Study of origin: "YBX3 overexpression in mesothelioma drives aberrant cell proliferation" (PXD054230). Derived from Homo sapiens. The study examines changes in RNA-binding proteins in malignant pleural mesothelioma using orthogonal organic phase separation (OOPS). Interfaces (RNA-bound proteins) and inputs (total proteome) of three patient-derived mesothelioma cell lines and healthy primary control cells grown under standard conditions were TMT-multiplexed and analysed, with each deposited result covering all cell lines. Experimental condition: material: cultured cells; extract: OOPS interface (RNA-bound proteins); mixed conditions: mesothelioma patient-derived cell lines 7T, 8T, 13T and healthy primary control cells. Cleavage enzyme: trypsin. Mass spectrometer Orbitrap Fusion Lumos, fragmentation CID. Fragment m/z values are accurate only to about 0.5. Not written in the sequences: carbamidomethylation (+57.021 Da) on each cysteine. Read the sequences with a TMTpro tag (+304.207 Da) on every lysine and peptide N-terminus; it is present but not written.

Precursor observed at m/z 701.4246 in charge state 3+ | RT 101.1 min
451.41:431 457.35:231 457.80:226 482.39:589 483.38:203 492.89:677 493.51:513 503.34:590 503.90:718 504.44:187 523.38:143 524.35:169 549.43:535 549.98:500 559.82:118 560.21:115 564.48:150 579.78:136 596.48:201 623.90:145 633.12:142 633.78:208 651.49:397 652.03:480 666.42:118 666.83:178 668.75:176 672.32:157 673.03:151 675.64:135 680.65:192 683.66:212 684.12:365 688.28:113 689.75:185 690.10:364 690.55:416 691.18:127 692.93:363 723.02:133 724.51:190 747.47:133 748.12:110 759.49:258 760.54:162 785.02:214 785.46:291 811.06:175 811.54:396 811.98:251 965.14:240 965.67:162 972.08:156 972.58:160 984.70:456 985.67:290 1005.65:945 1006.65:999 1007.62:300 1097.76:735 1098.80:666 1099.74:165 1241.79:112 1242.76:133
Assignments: y4 at 482.39; y5 +N at 596.48; y6 +Q at 724.51; y9 +PAL at 1005.65; y9^2+ at 503.34; y10^2+ +L at 559.82; y12^2+ +GA at 623.90; y13^2+ +P at 672.32; b4 at 759.49; b7 +PGA at 984.70; b8 +L at 1097.76; b8^2+ at 549.43; b10^2+ +PA at 633.78; b11^2+ +L at 690.10; b13^2+ +QN at 811.06; y4 isotope at 483.38; b4 isotope at 760.54; b7 isotope at 985.67
Sequence: ILLDPGALPALQNPPIR (probable)
Molecular formula: C91[13C]7H165N23[15N]2O25
Theoretical neutral mass: 2101.2584 Da
Mass error: -3.1 ppm
Backbone bonds with an ion: 8 of 16
Organism: Homo sapiens
Observed mass: 2101.252 Da